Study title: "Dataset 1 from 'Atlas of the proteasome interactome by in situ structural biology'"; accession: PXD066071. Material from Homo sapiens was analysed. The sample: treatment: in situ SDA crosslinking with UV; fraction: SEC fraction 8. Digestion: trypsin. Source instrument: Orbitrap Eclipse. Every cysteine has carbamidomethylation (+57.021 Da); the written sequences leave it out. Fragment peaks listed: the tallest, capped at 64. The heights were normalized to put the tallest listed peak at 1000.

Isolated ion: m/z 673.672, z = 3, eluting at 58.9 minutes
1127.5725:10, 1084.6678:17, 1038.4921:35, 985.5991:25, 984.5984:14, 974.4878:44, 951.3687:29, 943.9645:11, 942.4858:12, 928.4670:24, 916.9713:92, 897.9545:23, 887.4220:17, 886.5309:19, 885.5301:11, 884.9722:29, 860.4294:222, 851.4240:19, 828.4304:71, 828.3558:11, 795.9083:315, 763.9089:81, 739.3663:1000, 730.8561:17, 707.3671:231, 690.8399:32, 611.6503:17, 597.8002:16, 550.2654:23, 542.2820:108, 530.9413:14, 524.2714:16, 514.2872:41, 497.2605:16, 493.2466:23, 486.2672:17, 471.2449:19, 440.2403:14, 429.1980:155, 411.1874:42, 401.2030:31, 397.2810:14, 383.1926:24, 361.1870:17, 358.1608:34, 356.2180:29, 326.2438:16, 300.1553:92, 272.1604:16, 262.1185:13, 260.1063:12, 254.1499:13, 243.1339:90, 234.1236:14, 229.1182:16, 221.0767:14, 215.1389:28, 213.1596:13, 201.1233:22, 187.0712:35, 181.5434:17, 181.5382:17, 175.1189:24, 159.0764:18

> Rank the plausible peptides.
1) ADLELPWRPLYDM[Oxidation]VER, 99%

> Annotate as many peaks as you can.
a2 (159.0764); y1 (175.1189); b2 (187.0712); int. DL-CO (201.1233); int. LE-CO (215.1389); int. DL (229.1182); int. LE (243.1339); a3 (272.1604); b3 (300.1553); int. LEL (356.2180); int. DLE (358.1608); a4 (401.2030); b4-H2O (411.1874); b4 (429.1980); int. PWR (440.2403); int. DLEL (471.2449); y4-CH4SO (486.2672); a5 (514.2872); b5-H2O (524.2714); b5 (542.2820); y4 (550.2654); y9^2+ (597.8002); y14^3+ (611.6503); y10^2+ (690.8399); y11-CH4SO^2+ (707.3671); y11-NH3^2+ (730.8561); y11^2+ (739.3663); y12-CH4SO^2+ (763.9089); y12^2+ (795.9083); y6 (828.3558); y13-CH4SO^2+ (828.4304); y13-H2O^2+ (851.4240); y13^2+ (860.4294); y14-CH4SO^2+ (884.9722); y14^2+ (916.9713); y15-CH4SO^2+ (942.4858); y15^2+ (974.4878); y8 (1038.4921)